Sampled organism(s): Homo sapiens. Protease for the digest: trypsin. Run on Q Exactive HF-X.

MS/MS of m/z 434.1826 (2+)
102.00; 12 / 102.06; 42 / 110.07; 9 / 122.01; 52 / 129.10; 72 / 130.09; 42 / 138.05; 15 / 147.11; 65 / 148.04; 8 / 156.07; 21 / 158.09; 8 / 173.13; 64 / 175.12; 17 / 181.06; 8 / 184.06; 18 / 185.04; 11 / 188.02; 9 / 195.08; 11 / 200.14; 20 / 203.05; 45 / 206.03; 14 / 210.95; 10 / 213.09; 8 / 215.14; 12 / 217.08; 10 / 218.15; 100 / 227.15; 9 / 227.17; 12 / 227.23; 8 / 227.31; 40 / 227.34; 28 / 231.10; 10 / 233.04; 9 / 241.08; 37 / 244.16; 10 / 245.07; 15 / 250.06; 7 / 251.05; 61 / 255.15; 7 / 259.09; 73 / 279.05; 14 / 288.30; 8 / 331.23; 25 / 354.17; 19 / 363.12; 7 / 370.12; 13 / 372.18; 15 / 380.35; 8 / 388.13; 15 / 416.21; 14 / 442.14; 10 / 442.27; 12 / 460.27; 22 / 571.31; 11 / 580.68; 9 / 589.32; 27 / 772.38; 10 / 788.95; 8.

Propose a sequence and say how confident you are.
C(mmts)EEEIAK, probability 99%

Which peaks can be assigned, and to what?
147.11 -> y1 +K, 218.15 -> y2 +A, 331.23 -> y3 +I, 460.27 -> y4 +E, 589.32 -> y5 +E, 279.05 -> b2 +C(mmts)E, 129.10 -> y1-H2O, 130.09 -> y1-NH3, 200.14 -> y2-H2O, 442.27 -> y4-H2O, 571.31 -> y5-H2O, 122.01 -> a1, 251.05 -> a2, 354.17 -> EEI-H2O internal, 370.12 -> EEE-H2O internal, 372.18 -> EEI internal, 388.13 -> EEE internal, 102.06 -> imm(E)

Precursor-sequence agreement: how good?
Referenced to the computed m/z of 434.1830, the error is -0.9 ppm.

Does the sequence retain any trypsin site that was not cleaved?
None present.

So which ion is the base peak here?
m/z 218.15 is due to y2, that is, the last 2 residues (AK), charge 1+.